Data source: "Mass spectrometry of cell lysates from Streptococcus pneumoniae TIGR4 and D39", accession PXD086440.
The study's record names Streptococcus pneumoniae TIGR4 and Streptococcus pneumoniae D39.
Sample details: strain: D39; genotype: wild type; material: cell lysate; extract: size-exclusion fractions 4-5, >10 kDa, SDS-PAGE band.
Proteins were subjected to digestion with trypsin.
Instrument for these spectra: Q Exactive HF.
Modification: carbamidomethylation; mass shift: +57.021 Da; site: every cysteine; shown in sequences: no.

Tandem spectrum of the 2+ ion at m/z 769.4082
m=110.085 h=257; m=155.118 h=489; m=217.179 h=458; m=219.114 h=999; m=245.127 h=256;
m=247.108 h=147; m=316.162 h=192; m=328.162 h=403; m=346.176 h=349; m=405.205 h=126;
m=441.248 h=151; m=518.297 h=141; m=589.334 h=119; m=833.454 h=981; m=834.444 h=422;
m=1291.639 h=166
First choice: M[Oxidation]VPFTIPFALSGNK (0.90)
Mods: oxidation on M1
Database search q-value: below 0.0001
From protein: Oligopeptide-binding protein AliA (aliA, P35592)
Location: 597-610
Observed mass: 1536.802 Da
Explained peaks: y4 = 405.205, y5 = 518.297, y6 = 589.334, y8 = 833.454, b2 = 247.108, a2 = 219.114, internal-PF = 245.127, internal-PFT = 346.176